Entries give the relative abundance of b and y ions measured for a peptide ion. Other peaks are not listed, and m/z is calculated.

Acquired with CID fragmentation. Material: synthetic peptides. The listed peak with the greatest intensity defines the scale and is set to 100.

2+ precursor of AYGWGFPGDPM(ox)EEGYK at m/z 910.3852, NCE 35
mz[367.198]=1 [y3]
mz[478.208]=3 [b4]
mz[496.240]=2 [y4]
mz[535.230]=7 [b5]
mz[643.274]=2 [y11(2+)]
mz[682.298]=36 [b6]
mz[764.824]=10 [y13(2+)]
mz[779.351]=2 [b7]
mz[793.335]=12 [y14(2+)]
mz[836.373]=3 [b8]
mz[869.371]=22 [y7]
mz[874.867]=3 [y15(2+)]
mz[951.400]=10 [b9]
mz[984.398]=2 [y8]
mz[1041.419]=4 [y9]
mz[1138.472]=100 [y10]
mz[1285.541]=7 [y11]
mz[1324.530]=1 [b12]
mz[1342.562]=16 [y12]
mz[1453.573]=2 [b13]

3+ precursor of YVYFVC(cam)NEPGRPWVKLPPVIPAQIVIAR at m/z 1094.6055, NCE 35
mz[426.202]=1 [b3]
mz[573.271]=2 [b4]
mz[588.877]=1 [y11(2+)]
mz[637.403]=41 [y12(2+)]
mz[672.339]=3 [b5]
mz[693.319]=3 [b11(2+)]
mz[834.885]=2 [b13(2+)]
mz[867.541]=23 [y8]
mz[884.419]=5 [b14(2+)]
mz[946.413]=2 [b7]
mz[948.467]=6 [b15(2+)]
mz[980.625]=5 [y9]
mz[1005.009]=97 [b16(2+)]
mz[1027.143]=2 [y18(2+)]
mz[1053.535]=10 [b17(2+)]
mz[1055.654]=2 [y19(2+)]
mz[1075.455]=5 [b8]
mz[1079.693]=3 [y10]
mz[1104.181]=13 [y20(2+)]
mz[1151.596]=1 [b19(2+)]
mz[1168.702]=3 [y21(2+)]
mz[1176.746]=14 [y11]
mz[1225.723]=4 [y22(2+)]
mz[1256.664]=1 [b21(2+)]
mz[1273.799]=100 [y12]
mz[1305.739]=11 [y23(2+)]
mz[1355.273]=7 [y24(2+)]
mz[1356.212]=5 [b23(2+)]
mz[1385.631]=11 [b11]
mz[1386.883]=16 [y13]
mz[1428.807]=3 [y25(2+)]
mz[1510.339]=3 [y26(2+)]
mz[1514.978]=2 [y14]
mz[1767.831]=3 [b14]
mz[1895.926]=2 [b15]
mz[1897.179]=2 [y17]

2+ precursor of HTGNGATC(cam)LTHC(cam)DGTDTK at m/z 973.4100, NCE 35
mz[296.135]=5 [b3]
mz[363.187]=4 [y3]
mz[467.200]=4 [b5]
mz[507.227]=5 [b10(2+)]
mz[521.257]=14 [y5]
mz[796.314]=30 [y7]
mz[799.315]=15 [b8]
mz[825.846]=5 [y15(2+)]
mz[849.833]=100 [b16(2+)]
mz[854.357]=46 [y16(2+)]
mz[900.357]=14 [b17(2+)]
mz[904.881]=48 [y17(2+)]
mz[912.399]=20 [b9]
mz[933.373]=51 [y8]
mz[1013.447]=7 [b10]
mz[1034.421]=30 [y9]
mz[1147.505]=17 [y10]
mz[1150.506]=17 [b11]
mz[1307.536]=8 [y11]
mz[1408.583]=23 [y12]
mz[1425.563]=40 [b13]
mz[1479.620]=4 [y13]
mz[1482.585]=8 [b14]
mz[1536.642]=8 [y14]
mz[1650.685]=8 [y15]
mz[1698.660]=14 [b16]
mz[1707.706]=21 [y16]

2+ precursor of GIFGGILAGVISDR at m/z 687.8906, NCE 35
mz[290.146]=7 [y2]
mz[318.181]=2 [b3]
mz[359.198]=2 [y7(2+)]
mz[375.203]=3 [b4]
mz[377.178]=25 [y3]
mz[432.224]=6 [b5]
mz[472.282]=1 [y9(2+)]
mz[490.262]=32 [y4]
mz[500.793]=3 [y10(2+)]
mz[529.304]=3 [y11(2+)]
mz[545.308]=23 [b6]
mz[589.330]=17 [y5]
mz[602.838]=34 [y12(2+)]
mz[646.352]=100 [y6]
mz[658.392]=28 [b7]
mz[659.380]=25 [y13(2+)]
mz[717.389]=53 [y7]
mz[729.429]=62 [b8]
mz[786.451]=11 [b9]
mz[830.473]=49 [y8]
mz[885.519]=27 [b10]
mz[943.557]=6 [y9]
mz[998.603]=26 [b11]
mz[1000.579]=10 [y10]
mz[1057.600]=12 [y11]
mz[1085.635]=12 [b12]
mz[1200.662]=2 [b13]
mz[1204.668]=2 [y12]

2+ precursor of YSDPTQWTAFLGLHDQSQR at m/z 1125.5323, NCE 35
mz[390.210]=2 [y3]
mz[518.268]=13 [y4]
mz[600.810]=1 [y10(2+)]
mz[633.295]=8 [y5]
mz[686.852]=2 [y12(2+)]
mz[692.289]=3 [b6]
mz[770.354]=19 [y6]
mz[779.892]=1 [y13(2+)]
mz[843.921]=3 [y14(2+)]
mz[878.368]=6 [b7]
mz[883.438]=8 [y7]
mz[894.445]=2 [y15(2+)]
mz[940.460]=45 [y8]
mz[942.971]=100 [y16(2+)]
mz[979.416]=7 [b8]
mz[1000.485]=10 [y17(2+)]
mz[1038.477]=1 [b18(2+)]
mz[1044.001]=2 [y18(2+)]
mz[1050.453]=11 [b9]
mz[1053.544]=20 [y9]
mz[1197.521]=6 [b10]
mz[1200.612]=21 [y10]
mz[1271.649]=16 [y11]
mz[1310.605]=7 [b11]
mz[1367.627]=4 [b12]
mz[1372.697]=19 [y12]
mz[1480.711]=4 [b13]
mz[1558.776]=11 [y13]
mz[1617.770]=4 [b14]
mz[1732.797]=5 [b15]
mz[1860.855]=1 [b16]

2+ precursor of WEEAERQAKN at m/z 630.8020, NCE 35
mz[261.156]=5 [y2]
mz[316.129]=6 [b2]
mz[332.193]=4 [y3]
mz[401.180]=6 [b6(2+)]
mz[445.172]=10 [b3]
mz[460.251]=2 [y4]
mz[465.209]=6 [b7(2+)]
mz[473.241]=14 [y8(2+)]
mz[500.728]=10 [b8(2+)]
mz[516.209]=8 [b4]
mz[537.762]=18 [y9(2+)]
mz[564.775]=100 [b9(2+)]
mz[616.353]=25 [y5]
mz[645.251]=2 [b5]
mz[745.395]=5 [y6]
mz[801.353]=8 [b6]
mz[816.432]=7 [y7]
mz[929.411]=7 [b7]
mz[945.475]=15 [y8]
mz[1000.448]=44 [b8]
mz[1128.543]=4 [b9]

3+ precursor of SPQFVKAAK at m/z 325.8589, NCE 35
mz[185.092]=11 [b2]
mz[209.145]=2 [y4(2+)]
mz[258.679]=4 [y5(2+)]
mz[289.187]=5 [y3]
mz[332.213]=9 [y6(2+)]
mz[379.713]=2 [b7(2+)]
mz[396.242]=63 [y7(2+)]
mz[415.232]=2 [b8(2+)]
mz[417.282]=4 [y4]
mz[444.769]=100 [y8(2+)]
mz[460.219]=4 [b4]
mz[559.287]=4 [b5]
mz[663.419]=4 [y6]

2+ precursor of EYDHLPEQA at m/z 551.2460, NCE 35
mz[218.114]=9 [y2]
mz[329.645]=2 [b5(2+)]
mz[347.156]=1 [y3]
mz[347.680]=1 [y6(2+)]
mz[442.693]=17 [b7(2+)]
mz[444.209]=15 [y4]
mz[486.725]=3 [y8(2+)]
mz[506.722]=100 [b8(2+)]
mz[545.199]=1 [b4]
mz[658.283]=13 [b5]
mz[694.352]=1 [y6]
mz[755.336]=2 [b6]
mz[809.379]=4 [y7]
mz[884.378]=14 [b7]